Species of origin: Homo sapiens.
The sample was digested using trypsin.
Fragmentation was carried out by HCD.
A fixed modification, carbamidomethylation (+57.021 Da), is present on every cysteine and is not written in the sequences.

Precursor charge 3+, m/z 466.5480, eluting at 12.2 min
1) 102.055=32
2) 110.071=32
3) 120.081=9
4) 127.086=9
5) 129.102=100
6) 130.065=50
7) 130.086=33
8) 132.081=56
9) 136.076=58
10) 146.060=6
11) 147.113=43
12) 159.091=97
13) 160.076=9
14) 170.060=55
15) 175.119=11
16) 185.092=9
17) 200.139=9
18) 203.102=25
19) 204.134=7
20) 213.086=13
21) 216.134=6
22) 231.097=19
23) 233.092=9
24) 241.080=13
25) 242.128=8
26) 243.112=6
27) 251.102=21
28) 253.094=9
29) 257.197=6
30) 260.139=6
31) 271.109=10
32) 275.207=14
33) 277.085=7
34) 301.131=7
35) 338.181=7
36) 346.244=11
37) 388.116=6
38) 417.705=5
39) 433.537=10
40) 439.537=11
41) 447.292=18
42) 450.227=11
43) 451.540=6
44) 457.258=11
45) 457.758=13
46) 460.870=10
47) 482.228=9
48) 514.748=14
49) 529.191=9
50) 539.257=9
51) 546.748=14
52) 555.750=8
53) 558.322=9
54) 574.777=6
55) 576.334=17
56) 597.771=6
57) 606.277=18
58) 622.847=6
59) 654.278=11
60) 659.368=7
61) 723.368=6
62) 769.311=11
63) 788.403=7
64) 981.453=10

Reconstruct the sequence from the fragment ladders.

The 3+ precursor at m/z 466.5480 corresponds to a neutral mass of 1396.622 Da.

y series from the C-terminal end, starting value H2O + H+ (19.018):
y1 147.113: +128.095 = K
y2 275.207: +128.094 = K
y3 346.244: +71.037 = A
y4 447.292: +101.048 = T
y5 576.334: +129.042 = E
y6 723.368: +147.034 = M(+15.99)
y8 981.453: +258.085 = possibly E + E
Gap from the last y ion to MH+: 416.18 = a gap of unknown composition

That gives <416.18><258.085>M[Oxidation]ETAKK; these steps do not settle the rest.

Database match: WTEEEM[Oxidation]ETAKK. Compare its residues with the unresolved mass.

416.18 = WTE (calculated 416.170)
258.085 = EE (calculated 258.085)
Total: 1396.618 Da calculated, 1396.622 Da from the precursor.

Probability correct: 0.99
Assignments: 102.055 -> imm E | 129.102 -> y1-18 | 130.086 -> y1-17 | 147.113 -> y1 | 159.091 -> imm W | 257.197 -> y2-18 | 260.139 -> a2 | 275.207 -> y2 | 346.244 -> y3 | 417.705 -> y7-18^2 | 447.292 -> y4 | 460.870 -> p-17^3 | 482.228 -> y8-18^2 | 546.748 -> y9-18^2 | 555.750 -> y9^2 | 558.322 -> y5-18 | 576.334 -> y5 | 606.277 -> y10^2 | 659.368 -> y6-64 | 723.368 -> y6 | 981.453 -> y8